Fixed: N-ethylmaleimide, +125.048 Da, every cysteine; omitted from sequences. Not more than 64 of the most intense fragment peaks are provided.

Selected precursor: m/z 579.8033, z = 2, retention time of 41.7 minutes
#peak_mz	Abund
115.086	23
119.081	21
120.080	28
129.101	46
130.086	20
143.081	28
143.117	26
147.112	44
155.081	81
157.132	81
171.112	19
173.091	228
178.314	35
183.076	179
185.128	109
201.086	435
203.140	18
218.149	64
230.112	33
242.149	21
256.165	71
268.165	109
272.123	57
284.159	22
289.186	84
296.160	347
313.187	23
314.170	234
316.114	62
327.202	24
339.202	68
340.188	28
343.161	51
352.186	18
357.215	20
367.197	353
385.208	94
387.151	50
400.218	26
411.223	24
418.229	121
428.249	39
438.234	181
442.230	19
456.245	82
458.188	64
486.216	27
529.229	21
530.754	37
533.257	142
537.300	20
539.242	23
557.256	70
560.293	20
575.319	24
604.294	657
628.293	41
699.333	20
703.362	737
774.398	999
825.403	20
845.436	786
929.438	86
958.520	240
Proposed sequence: EALAAVADEAAK, probability 99%
Modifications: none
Elemental formula: C49H83N13O19
Error: -0.7 ppm
Explained intensity: 87%
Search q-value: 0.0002
Measured neutral mass: 1157.592 Da
Order not shown by the fragments: E1-A2
Marked peaks: int. AA-CO at 115.086 | y1-H2O at 129.101 | y1-NH3 at 130.086 | int. AA at 143.081 | int. AV-CO at 143.117 | y1 at 147.112 | int. AL-CO at 157.132 | int. AV at 171.112 | a2 at 173.091 | b2-H2O at 183.076 | int. AL at 185.128 | b2 at 201.086 | y2 at 218.149 | int. AAV at 242.149 | int. ALA at 256.165 | int. EAA at 272.123 | y3 at 289.186 | b3-H2O at 296.160 | int. AAVA at 313.187 | b3 at 314.170 | int. ADE at 316.114 | int. ALAA at 327.202 | y7²⁺ at 352.186 | a4 at 357.215 | b4-H2O at 367.197 | b4 at 385.208 | int. ADEA at 387.151 | y4-H2O at 400.218 | y4 at 418.229 | a5 at 428.249 | b5-H2O at 438.234 | b5 at 456.245 | y5 at 533.257 | b6-H2O at 537.300 | y6 at 604.294 | y7 at 703.362 | y8 at 774.398 | y9 at 845.436 | y10 at 958.520

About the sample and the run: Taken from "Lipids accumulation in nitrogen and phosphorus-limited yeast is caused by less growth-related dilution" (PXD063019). The study covers Yarrowia lipolytica and Rhodotorula toruloides. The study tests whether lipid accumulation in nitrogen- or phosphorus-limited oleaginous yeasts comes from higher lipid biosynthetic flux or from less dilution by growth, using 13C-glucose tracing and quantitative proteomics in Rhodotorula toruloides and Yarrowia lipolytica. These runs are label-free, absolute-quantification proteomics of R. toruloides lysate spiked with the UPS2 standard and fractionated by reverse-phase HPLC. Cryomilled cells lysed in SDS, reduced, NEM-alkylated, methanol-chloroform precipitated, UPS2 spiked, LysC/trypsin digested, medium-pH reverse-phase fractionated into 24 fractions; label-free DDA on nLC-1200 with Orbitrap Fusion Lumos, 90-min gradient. Recorded for this sample: strain: IFO0880; material: cells; method: label-free data-dependent acquisition, Orbitrap Fusion Lumos. Digested with trypsin. Note that fragmentation was by HCD.